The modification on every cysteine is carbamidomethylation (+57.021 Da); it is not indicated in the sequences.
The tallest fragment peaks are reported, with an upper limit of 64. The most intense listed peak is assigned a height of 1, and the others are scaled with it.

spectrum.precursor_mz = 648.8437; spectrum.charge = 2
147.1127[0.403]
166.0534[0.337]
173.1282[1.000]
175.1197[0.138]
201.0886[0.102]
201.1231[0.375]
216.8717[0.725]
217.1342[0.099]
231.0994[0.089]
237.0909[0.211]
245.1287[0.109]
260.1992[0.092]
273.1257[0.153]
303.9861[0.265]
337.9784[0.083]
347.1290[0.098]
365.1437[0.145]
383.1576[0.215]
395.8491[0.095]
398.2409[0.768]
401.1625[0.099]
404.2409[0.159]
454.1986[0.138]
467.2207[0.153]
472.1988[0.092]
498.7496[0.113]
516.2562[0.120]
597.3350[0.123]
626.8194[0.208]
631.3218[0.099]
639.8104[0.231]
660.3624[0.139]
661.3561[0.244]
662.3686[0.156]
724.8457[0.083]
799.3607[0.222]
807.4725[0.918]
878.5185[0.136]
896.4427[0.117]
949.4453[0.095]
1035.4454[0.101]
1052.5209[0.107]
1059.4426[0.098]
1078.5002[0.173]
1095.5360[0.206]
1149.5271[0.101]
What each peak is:
147.11 y1 +K
398.24 y4 +PPG
597.34 y6 +AQ
807.47 y8 +PL
404.24 y8++
878.52 y9 +A
231.10 b2 +ET
401.16 b4-H2O
472.20 b5-H2O
Matches: {"ETSTAPLAQPPGK": "99%"}
Modified residues: none
Formula: C56H93N15O20
Precursor mass error: +0.6 ppm
Backbone bonds with an ion: 6 of 12
From protein: Long-chain fatty acid transport protein 1 (SLC27A1, Q3ZKN0)
Organism: Bos taurus
Precursor neutral mass: 1295.673 Da
Order not fixed by the main ion series: E1-T2, S3-T4, P6-L7, A8-Q9, P10-G12

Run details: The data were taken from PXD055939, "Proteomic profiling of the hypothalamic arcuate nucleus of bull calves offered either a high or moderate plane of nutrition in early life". The origin of the sample is Bos taurus. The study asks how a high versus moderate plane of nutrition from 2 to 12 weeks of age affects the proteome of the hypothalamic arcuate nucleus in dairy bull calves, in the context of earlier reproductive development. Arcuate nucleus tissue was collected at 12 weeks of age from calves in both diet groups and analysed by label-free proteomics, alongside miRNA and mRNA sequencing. Sample details: material: hypothalamic arcuate nucleus. enzyme=trypsin. Spectra from Q Exactive HF, fragmentation method HCD.